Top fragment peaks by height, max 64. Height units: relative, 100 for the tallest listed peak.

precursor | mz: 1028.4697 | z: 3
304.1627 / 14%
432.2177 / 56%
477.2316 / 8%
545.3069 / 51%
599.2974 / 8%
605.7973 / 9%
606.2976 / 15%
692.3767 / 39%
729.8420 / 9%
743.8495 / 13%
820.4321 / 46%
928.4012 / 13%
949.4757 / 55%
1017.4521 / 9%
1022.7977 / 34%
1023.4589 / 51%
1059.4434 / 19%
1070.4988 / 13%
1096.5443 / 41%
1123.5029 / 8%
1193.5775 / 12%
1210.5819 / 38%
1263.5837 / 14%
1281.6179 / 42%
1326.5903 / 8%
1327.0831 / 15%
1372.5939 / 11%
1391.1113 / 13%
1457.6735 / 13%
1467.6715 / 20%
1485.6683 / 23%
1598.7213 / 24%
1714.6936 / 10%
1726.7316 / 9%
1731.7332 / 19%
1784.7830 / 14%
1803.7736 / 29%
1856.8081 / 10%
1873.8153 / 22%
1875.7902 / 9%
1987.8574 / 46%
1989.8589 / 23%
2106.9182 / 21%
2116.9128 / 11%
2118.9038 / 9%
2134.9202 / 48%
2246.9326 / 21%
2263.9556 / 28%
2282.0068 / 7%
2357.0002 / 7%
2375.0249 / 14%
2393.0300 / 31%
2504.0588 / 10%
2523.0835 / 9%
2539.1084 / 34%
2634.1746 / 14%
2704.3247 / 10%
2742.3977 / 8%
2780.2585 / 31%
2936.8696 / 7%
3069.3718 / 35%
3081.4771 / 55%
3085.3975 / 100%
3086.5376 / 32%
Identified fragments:
* 304.1627 = y2
* 432.2177 = y3
* 477.2316 = b4
* 545.3069 = y4
* 605.7973 = y9^2+
* 692.3767 = y5
* 820.4321 = y6
* 928.4012 = b17-18^2+
* 949.4757 = y7
* 1022.7977 = prec-17^3+
* 1059.4434 = b19-17^2+
* 1096.5443 = y8
* 1193.5775 = y9-17
* 1210.5819 = y9
* 1281.6179 = y10
* 1326.5903 = b23^2+
* 1327.0831 = b23^2+ isotope
* 1372.5939 = b12
* 1457.6735 = a13
* 1467.6715 = y12
* 1485.6683 = b13
* 1598.7213 = y13
* 1731.7332 = b15
* 1784.7830 = b16-18
* 1873.8153 = b17
* 1987.8574 = b18
* 2106.9182 = a19
* 2116.9128 = b19-18
* 2134.9202 = b19
* 2246.9326 = b20-17
* 2263.9556 = b20
* 2375.0249 = b21-17
* 2539.1084 = b22
* 2634.1746 = b23-18
* 2780.2585 = b24
Possible peptides:
  FTLDC[Carbamidomethyl]THPVEDGIMDAANFEQFLQER - secure, 99%
Chemical formula: C134H199N35O45S2
Error: +2.3 ppm
Matched intensity: 62%
Cleavages seen: 14 of 25
Protein's organism: Homo sapiens

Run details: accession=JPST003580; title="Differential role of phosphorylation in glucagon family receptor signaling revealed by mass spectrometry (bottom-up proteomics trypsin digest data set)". The material is from Homo sapiens. Sample details: strain: FreeStyle 293-F; material: cells; treatment: vehicle (DMSO); time: 10 min. The protein sample was treated with trypsin for digestion.